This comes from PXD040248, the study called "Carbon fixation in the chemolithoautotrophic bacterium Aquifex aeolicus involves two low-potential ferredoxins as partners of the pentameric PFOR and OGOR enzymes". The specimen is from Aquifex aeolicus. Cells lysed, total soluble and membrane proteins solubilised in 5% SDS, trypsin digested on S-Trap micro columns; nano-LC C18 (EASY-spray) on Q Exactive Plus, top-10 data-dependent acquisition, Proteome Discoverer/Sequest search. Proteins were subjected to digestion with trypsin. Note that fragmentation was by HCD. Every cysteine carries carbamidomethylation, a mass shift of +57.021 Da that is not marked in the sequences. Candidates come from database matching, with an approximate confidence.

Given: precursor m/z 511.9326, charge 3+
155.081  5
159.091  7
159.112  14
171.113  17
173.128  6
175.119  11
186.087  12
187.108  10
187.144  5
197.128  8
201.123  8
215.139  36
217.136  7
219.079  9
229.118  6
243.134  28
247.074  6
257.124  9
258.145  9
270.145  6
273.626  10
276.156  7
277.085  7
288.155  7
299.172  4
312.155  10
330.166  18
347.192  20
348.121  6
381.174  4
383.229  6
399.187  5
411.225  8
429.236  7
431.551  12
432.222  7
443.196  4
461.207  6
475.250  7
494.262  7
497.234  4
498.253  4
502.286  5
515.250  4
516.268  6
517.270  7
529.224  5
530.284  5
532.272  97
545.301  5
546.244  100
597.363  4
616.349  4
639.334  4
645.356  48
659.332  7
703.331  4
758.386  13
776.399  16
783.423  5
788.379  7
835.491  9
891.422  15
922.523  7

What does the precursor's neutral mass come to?
It is 1532.776 Da, since (m/z − 1.00728) × 3 gives that value.

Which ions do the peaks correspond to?
y2 +EK (276.156), y3 +A (347.192), y4 +Q (475.250), y5 +G (532.272), y6 +L (645.356), y7 +M (776.399), y8 +D (891.422), b2 +LE (243.134), b3 +S (330.166), b4 +V (429.236), b5 +T (530.284), b7 +LD (758.386), y2-H2O (258.145), y5-NH3 (515.250), b3-H2O (312.155), b4-H2O (411.225), a2 (215.139), a5 (502.286), int SV-CO (159.112), int LG (171.113), int VT-CO (173.128), int GQ (186.087), int SV (187.108), int VT (201.123), int DM-CO (219.079), int LD (229.118), int DM (247.074), int GQA (257.124), int SVT-H2O (270.145), int SVT (288.155), int LGQ (299.172), int TLDM (461.207)

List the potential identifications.
LESVTLDMLGQAEK
Match confidence: confident

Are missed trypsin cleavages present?
No site was missed.

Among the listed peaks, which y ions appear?
y2, y3, y4, y5, y6, y7 and y8.